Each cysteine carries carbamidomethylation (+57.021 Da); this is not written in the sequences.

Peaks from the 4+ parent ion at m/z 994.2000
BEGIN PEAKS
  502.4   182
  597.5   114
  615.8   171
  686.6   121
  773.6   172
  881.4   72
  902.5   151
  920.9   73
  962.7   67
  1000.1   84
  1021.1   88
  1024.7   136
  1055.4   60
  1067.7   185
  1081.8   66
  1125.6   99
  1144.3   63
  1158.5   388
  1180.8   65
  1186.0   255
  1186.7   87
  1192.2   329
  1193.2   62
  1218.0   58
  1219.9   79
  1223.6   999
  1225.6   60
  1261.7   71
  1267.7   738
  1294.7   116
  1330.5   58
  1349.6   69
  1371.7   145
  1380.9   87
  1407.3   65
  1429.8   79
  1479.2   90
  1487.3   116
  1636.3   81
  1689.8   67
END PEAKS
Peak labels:
- 502.4: y4
- 686.6: y6 +AL
- 773.6: y7 +S
- 902.5: y8 +E
- 1055.4: b9
- 1294.7: b23++
- 1380.9: b25++ +AT
- 1487.3: b28++ +AAA
- 597.5: y5-H2O
- 1371.7: b25-H2O++
- 1407.3: b26-H2O++
- 1125.6: y22++ or y11-H2O
First choice: EGAES(ph)DEEQEEEADPQVVAQHEAATAAAVESALTLIR
Confidence: 75%
Lower-ranked matches: EGAESDEEQEEEADPQVVAQHEAAT(ph)AAAVESALTLIR (confidence 15%)
These differ only in where the modification sits.
Measured neutral mass: 3972.771 Da

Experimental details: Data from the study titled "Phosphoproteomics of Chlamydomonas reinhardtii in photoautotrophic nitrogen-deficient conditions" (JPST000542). Phosphopeptide-enriched digests of Chlamydomonas cells analysed by LC-MS/MS on an LTQ Orbitrap. Recorded for this sample: organism: Chlamydomonas reinhardtii; material: cells; genotype: tar1-1 mutant; medium: photoautotrophic, nitrogen-deficient, air with 5% CO2. Peptides were generated by digestion with trypsin. Data acquired on LTQ Orbitrap. Low-resolution MS/MS; allow 0.5 m/z on fragment masses.